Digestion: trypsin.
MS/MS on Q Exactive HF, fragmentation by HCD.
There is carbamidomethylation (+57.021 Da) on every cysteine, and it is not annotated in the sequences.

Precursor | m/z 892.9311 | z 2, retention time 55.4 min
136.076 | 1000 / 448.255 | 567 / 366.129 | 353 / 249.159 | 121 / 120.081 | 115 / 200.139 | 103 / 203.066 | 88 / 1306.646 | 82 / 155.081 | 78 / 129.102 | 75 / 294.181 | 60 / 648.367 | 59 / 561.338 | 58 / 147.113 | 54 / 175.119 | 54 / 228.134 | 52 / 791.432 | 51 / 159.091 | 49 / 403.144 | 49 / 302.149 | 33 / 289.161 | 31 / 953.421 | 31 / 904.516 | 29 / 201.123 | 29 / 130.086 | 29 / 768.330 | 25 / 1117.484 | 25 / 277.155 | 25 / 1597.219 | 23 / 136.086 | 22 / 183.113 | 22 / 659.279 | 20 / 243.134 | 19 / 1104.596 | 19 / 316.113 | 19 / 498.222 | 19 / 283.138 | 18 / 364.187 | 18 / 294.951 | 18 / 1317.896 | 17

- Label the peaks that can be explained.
  147.113: y1 +K; 294.181: y2 +F; 448.255: y4 +PG; 561.338: y5 +L; 648.367: y6 +S; 791.432: y7 +E(+14.02); 904.516: y8 +L; 1104.596: y10 +EA; 1306.646: y12 +SD; 203.066: b2 +SD; 366.129: b3 +Y; 129.102: y1-H2O; 130.086: y1-NH3; 277.155: y2-NH3; 155.081: internal PG; 183.113: internal IS-H2O; 201.123: internal IS; 302.149: internal PGF; 316.113: internal DEA; 364.187: internal YIS; 403.144: internal SDEA; 120.081: imm F; 136.076: imm Y

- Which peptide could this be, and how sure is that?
  SDYISDEALE(+14.02)SLPGFK
Certainty: fairly confident

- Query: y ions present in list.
  y1, y2, y4, y5, y6, y7, y8, y10 and y12.

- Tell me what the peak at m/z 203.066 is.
  Ion: b2. m/z: 203.066. Corresponds to the first 2 residues (SD), charge 1+.

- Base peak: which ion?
  m/z: 136.076 | Ion: imm Y | Description: the immonium ion of tyrosine

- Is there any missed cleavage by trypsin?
  Zero.